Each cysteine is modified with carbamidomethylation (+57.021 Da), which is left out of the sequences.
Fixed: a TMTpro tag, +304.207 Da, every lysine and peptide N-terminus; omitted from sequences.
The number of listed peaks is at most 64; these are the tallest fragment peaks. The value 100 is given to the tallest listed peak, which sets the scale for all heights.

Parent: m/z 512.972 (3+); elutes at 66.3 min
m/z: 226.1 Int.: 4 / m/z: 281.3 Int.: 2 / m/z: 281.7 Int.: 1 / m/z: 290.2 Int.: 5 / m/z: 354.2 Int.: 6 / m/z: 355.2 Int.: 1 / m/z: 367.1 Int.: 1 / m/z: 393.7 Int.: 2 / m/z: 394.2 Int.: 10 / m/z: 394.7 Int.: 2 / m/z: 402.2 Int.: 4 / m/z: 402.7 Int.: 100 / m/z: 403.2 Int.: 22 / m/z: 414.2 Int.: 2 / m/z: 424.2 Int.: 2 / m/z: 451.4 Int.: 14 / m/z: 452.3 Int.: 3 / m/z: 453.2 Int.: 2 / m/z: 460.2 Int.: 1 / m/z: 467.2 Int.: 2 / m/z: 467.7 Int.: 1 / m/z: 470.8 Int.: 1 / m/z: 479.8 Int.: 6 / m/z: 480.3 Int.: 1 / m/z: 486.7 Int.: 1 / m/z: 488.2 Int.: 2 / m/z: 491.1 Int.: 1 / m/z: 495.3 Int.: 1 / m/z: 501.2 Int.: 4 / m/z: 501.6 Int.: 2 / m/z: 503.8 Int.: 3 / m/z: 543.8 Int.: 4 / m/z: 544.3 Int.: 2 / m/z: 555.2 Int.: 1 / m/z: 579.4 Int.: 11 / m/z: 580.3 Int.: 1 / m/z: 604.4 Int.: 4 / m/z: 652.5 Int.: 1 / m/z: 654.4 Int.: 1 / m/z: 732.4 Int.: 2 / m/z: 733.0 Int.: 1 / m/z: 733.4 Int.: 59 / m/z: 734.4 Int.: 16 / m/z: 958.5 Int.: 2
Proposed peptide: WIEPQQK
Confidence: very strong, 99%
Alternatives: n/a
Mods: only the fixed ones; Formula: C59[13C]14H115N13[15N]4O18; Matched intensity: 79%; Source protein: Conserved membrane protein in copper uptake, YcnI (KY5_3980, A0A291QBQ3); Neutral mass: 1535.894 Da; Residues the ladder does not order: W1-I2
Peak assignments: 226.1 = y1++, 290.2 = y2++, 354.2 = y3++, 394.2 = y4-NH3++ or y4-H2O++, 402.7 = y4++, 451.4 = y1, 452.3 = y1 isotope, 467.2 = y5++, 479.8 = b5++, 543.8 = b6++, 579.4 = y2, 580.3 = y2 isotope, 604.4 = b2, 733.4 = b3, 734.4 = b3 isotope, 958.5 = b5

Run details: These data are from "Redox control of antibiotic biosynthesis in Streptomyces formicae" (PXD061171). The sample material stems from Streptomyces formicae. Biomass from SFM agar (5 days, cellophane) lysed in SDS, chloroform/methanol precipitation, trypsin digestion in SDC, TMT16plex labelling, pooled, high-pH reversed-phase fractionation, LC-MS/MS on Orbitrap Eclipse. Sample conditions: material: whole-cell biomass; medium: SFM agar; time: 5 days growth. Digestion enzyme: trypsin. MS2 spectra: CID, acquired on Orbitrap Eclipse. Expect fragment mass errors of up to 0.5 m/z.